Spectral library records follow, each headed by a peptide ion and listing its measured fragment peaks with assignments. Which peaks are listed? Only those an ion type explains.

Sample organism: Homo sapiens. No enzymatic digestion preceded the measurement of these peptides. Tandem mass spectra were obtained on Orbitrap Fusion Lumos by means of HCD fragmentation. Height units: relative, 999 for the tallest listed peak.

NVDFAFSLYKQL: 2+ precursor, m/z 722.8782
* [120.081, 468] imm(F)
* [136.076, 455] imm(Y)
* [173.128, 52] internal SL-CO
* [186.124, 999] a2
* [197.092, 77] b2-NH3
* [201.123, 59] internal SL
* [214.119, 358] b2
* [235.108, 65] internal FS
* [242.150, 163] y2-H2O
* [243.134, 124] y2-NH3
* [260.161, 105] y2
* [263.103, 60] internal DF
* [292.165, 180] internal YK
* [312.119, 62] b3-NH3
* [329.145, 245] b3
* [334.140, 71] internal DFA
* [388.255, 244] y3
* [420.224, 69] internal YKQ
* [476.216, 44] b4
* [547.249, 69] b5
* [551.319, 113] y4
* [751.440, 106] y6
* [898.505, 154] y7
* [969.543, 80] y8
* [1116.606, 74] y9
* [1214.612, 85] y10-NH3
* [1231.638, 215] y10
Chance of being right: 0.99

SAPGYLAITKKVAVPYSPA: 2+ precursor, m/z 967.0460
* [131.082, 55] a2
* [136.076, 119] imm(Y)
* [155.082, 151] internal PG
* [157.097, 60] internal SP-CO
* [185.092, 131] internal SP
* [187.108, 999] y2
* [233.128, 154] internal PY-CO
* [256.129, 110] b3
* [261.123, 195] internal PY
* [274.140, 596] y3
* [295.140, 82] b4-H2O
* [313.150, 51] b4
* [318.145, 365] internal PGY
* [348.155, 530] internal PYS
* [431.229, 184] internal PGYL
* [448.220, 54] a5
* [458.204, 143] b5-H2O
* [476.214, 79] b5
* [502.266, 264] internal PGYLA
* [516.245, 66] y5-H2O
* [534.256, 593] y5
* [571.288, 115] b6-H2O
* [589.299, 58] b6
* [615.351, 127] internal PGYLAI
* [633.324, 65] y6
* [642.326, 108] b7-H2O
* [660.333, 76] b7
* [888.010, 143] y17²⁺
* [1059.620, 53] y10
* [1130.660, 59] b11
* [1160.671, 105] y11
* [1229.727, 80] b12
* [1273.761, 66] y12
* [1300.764, 110] b13
* [1344.791, 65] y13
* [1399.832, 401] b14
Chance of being right: 0.99

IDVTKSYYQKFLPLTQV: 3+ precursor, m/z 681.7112
* [118.086, 186] y1
* [120.081, 984] imm(F)
* [136.076, 999] imm(Y)
* [201.123, 331] a2
* [228.134, 558] y2-H2O
* [229.118, 972] b2
* [246.145, 219] y2
* [294.181, 341] internal PLT-H2O
* [312.191, 143] internal PLT
* [328.187, 166] b3
* [330.165, 209] y3-NH3
* [347.193, 117] y3
* [429.234, 134] b4
* [539.319, 117] b5-H2O
* [557.328, 225] b5
* [644.361, 123] b6
* [743.901, 258] b12²⁺
* [792.425, 158] b13²⁺
* [807.430, 159] b7
* [848.970, 216] b14²⁺
* [890.488, 130] b15-H2O²⁺
* [1373.712, 128] b11
* [1486.800, 136] b12
* [1487.798, 141] b12 13C
Chance of being right: 0.99

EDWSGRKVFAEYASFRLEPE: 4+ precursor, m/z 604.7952
* [120.081, 551] imm(F)
* [136.076, 615] imm(Y)
* [148.060, 59] y1
* [159.092, 316] imm(W)
* [227.066, 56] b2-H2O
* [227.103, 190] y2-H2O
* [245.077, 67] b2
* [245.113, 999] y2
* [643.982, 130] b16³⁺
* [644.312, 212] b11-H2O²⁺
* [653.314, 120] b11²⁺
* [724.688, 711] b18³⁺
* [725.844, 78] b12-H2O²⁺
* [734.845, 103] b12²⁺
* [772.402, 61] y6-H2O
* [790.405, 77] y6
* [859.425, 134] y7-H2O
* [877.442, 247] y7
Chance of being right: 0.99